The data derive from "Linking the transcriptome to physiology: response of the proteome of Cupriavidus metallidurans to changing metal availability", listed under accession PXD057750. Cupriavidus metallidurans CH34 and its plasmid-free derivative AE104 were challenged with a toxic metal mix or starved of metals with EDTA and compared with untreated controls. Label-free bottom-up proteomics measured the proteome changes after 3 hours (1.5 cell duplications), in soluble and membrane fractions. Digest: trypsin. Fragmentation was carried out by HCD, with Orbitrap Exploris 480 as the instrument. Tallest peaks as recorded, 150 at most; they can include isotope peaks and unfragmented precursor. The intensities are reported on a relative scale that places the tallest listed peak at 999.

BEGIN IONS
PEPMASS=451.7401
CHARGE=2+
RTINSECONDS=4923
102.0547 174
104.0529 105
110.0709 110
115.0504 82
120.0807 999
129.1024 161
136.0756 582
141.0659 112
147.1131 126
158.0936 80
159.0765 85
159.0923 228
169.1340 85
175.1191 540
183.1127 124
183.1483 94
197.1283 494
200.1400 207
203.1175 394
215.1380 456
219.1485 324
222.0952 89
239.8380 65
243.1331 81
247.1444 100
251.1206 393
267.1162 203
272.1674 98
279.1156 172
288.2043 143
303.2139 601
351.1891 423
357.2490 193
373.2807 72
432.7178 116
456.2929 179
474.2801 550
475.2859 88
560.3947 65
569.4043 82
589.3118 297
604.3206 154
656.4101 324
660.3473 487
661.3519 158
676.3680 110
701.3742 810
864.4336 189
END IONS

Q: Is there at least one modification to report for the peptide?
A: Negative.

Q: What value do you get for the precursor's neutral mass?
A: It comes to 901.466 Da, via (m/z − 1.00728) × 2.

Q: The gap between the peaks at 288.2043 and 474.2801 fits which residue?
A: The difference is 186.0758, which corresponds to tryptophan (W), residue mass 186.0793.

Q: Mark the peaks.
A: 175.1191 -> y1 +R; 288.2043 -> y2 +L; 474.2801 -> y3 +W; 589.3118 -> y4 +D; 660.3473 -> y5 +A; 243.1331 -> b2 +EL; 158.0936 -> y1-NH3; 102.0547 -> a1; 215.1380 -> a2; 159.0923 -> imm(W); 475.2859 -> y3 13C; 661.3519 -> y5 13C

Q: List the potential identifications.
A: ELADWLR (confidence 99%)

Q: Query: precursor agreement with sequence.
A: Error in ppm: -0.1 (calculated m/z 451.7402).

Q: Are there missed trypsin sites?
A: There are none.